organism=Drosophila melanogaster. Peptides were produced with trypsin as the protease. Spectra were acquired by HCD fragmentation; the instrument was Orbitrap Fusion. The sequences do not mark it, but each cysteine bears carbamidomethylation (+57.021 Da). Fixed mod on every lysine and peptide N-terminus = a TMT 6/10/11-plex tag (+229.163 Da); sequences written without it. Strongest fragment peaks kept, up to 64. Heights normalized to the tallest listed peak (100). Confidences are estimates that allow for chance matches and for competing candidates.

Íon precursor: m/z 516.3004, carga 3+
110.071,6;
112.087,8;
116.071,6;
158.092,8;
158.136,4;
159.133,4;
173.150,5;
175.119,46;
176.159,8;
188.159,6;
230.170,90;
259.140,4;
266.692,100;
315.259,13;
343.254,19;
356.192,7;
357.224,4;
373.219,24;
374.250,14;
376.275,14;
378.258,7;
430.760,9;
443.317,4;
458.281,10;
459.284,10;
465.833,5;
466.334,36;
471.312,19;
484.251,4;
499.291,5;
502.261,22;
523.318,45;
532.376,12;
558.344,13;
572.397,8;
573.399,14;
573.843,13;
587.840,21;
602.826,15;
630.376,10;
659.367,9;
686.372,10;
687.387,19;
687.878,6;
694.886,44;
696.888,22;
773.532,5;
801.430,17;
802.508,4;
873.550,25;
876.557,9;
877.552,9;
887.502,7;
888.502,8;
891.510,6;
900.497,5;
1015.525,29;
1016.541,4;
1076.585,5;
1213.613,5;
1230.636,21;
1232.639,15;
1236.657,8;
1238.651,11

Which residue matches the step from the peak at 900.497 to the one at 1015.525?
Here the gap is 115.028, a match for aspartate (D) with its residue mass of 115.027.

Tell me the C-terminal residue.
Arginine, symbol R.

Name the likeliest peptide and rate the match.
LQSENVDKR
Conf.: 90%
Could also be: none

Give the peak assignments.
| m/z | ion |
|---|---|
| 266.69 | y2++ |
| 230.17 | intact tag |
| 175.12 | y1 |
| 1015.53 | b7 |
| 471.31 | b2 |
| 343.25 | b1 |
| 687.39 | b4 |
| 801.43 | b5 |
| 602.83 | y8++ |
| 558.34 | b3 |
| 315.26 | a1 |
| 532.38 | y2 |
| 630.38 | y3-NH3 |
| 430.76 | y5++ |
| 112.09 | immonium R-NH3 |
| 158.09 | y1-NH3 |
| 1076.59 | y7 |
| 900.50 | b6 |
| 443.32 | a2 |

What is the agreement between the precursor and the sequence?
Calculation gives m/z 516.3033, hence an error of -5.6 ppm.

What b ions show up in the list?
b1, b2, b3, b4, b5, b6 and b7.

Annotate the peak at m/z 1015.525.
The peak at m/z 1015.525 is assigned to b7, which represents the first 7 residues (LQSENVD), charge 1+.